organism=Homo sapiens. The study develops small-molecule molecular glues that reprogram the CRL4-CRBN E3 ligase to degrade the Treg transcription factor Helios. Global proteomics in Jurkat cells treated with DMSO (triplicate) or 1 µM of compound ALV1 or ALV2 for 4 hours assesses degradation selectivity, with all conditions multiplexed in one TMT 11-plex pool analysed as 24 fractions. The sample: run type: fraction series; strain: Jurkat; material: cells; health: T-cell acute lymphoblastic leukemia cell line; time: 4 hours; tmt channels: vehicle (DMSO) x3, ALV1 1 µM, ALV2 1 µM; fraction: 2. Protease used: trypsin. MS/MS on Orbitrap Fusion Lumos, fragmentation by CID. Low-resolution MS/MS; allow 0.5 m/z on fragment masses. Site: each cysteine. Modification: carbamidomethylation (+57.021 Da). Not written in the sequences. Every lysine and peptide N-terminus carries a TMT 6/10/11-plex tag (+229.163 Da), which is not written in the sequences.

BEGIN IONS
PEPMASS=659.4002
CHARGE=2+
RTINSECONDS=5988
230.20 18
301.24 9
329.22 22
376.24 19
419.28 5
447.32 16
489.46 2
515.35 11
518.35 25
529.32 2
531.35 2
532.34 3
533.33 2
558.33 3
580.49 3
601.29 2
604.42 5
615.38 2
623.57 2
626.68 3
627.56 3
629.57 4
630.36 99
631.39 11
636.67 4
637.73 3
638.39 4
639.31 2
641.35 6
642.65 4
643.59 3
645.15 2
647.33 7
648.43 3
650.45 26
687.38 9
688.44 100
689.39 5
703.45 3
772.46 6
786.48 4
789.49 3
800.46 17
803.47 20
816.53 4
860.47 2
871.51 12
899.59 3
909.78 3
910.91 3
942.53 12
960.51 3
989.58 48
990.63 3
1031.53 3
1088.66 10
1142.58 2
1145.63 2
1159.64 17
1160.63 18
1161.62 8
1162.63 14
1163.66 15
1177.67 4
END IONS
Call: VWDGIAAK
Estimated confidence: very high, 99%
Modifications: only the fixed ones | Theoretical neutral mass: 1316.7858 Da | Backbone bonds with an ion: 7 of 7 | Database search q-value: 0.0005 | Species: Homo sapiens | Measured neutral mass: 1316.786 Da | Residues whose order the peaks leave open: none
Fragment assignments: y1 (376.24), y2 (447.32), y3 (518.35), y4 (631.39), y5 (688.44), y6 (803.47), y7 (989.58), b1 (329.22), b2 (515.35), b3 (630.36), b4 (687.38), b5 (800.46), b6 (871.51), b7 (942.53), y6-NH3 (786.48), a1 (301.24), a5 (772.46), p-H2O^2+ (650.45), y5 isotope (689.39), y7 isotope (990.63)